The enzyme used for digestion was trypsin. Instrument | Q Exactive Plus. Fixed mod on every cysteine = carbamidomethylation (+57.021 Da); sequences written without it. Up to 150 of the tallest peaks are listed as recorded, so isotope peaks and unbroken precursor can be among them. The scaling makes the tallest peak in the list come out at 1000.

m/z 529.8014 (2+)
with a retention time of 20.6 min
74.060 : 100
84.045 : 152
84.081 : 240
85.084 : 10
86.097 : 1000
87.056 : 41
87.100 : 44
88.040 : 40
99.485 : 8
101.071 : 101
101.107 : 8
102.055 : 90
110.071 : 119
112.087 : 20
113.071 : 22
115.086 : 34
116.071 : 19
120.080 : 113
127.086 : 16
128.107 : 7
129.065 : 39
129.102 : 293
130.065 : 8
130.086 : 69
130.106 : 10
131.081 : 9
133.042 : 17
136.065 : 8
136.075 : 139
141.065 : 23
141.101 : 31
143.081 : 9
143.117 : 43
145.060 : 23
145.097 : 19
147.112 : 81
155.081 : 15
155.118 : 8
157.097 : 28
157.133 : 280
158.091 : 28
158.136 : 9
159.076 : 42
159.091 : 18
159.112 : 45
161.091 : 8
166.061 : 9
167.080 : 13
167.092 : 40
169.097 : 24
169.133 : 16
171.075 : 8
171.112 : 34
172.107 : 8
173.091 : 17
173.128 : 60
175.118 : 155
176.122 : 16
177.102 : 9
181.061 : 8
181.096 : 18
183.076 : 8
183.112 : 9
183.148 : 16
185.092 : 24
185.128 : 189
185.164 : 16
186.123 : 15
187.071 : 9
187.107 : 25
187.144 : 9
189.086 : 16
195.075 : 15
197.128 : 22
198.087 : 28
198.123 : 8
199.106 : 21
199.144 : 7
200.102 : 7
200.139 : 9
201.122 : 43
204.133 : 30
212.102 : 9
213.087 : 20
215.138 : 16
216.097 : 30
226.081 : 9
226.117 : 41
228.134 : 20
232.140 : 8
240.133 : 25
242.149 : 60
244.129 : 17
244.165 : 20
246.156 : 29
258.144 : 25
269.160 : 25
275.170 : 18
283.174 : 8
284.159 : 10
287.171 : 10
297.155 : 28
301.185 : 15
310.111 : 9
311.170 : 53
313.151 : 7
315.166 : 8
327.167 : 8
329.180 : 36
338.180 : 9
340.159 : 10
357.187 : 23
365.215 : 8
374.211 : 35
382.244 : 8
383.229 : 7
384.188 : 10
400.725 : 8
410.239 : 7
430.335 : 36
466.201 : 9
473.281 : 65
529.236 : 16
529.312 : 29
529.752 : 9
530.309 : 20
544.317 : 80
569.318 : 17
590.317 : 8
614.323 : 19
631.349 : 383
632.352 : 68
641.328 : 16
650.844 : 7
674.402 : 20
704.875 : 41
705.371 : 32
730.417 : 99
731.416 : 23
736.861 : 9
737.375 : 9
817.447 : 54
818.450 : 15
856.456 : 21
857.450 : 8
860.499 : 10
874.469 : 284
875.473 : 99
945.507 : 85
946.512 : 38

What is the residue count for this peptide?
Its length is 11 residues.

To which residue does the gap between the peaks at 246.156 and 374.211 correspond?
The distance between the peaks is 128.055, which fits the residue mass of glutamine (Q), 128.059.

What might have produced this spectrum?
LAGSVSAVQAR
Assignment confidence: 0.99

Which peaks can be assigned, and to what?
84.045 imm Q-17, 86.097 imm L/I, 87.100 imm L/I M+1, 101.071 imm Q, 112.087 imm R-17, 129.065 internal AG, 131.081 internal SA-28, 141.065 internal SA-18, 143.117 internal AV-28, 145.060 internal GS, 157.133 a2, 158.091 y1-17, 158.136 a2 M+1, 159.076 internal SA, 159.112 internal SV-28, 169.097 internal SV-18, 171.112 internal AV, 172.107 internal QA-28, 175.118 y1, 176.122 y1 M+1, 185.128 b2, 187.107 internal SV, 198.087 internal AGS-18, 200.102 internal QA, 200.139 internal VQ-28, 216.097 internal AGS, 226.117 internal GSV-18, 228.134 internal VQ, 240.133 internal VSA-18, 242.149 b3, 244.129 internal GSV, 246.156 y2, 258.144 internal VSA, 301.185 a4, 311.170 b4-18, 315.166 internal AGSV, 329.180 b4, 357.187 y3-17, 374.211 y3, 410.239 b5-18, 473.281 y4, 544.317 y5, 614.323 y6-17, 631.349 y6, 632.352 y6 M+1, 730.417 y7, 731.416 y7 M+1, 817.447 y8, 818.450 y8 M+1, 856.456 y9-18, 874.469 y9, 875.473 y9 M+1, 945.507 y10, 946.512 y10 M+1

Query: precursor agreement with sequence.
Against the calculated m/z of 529.8013, the error is +0.2 ppm.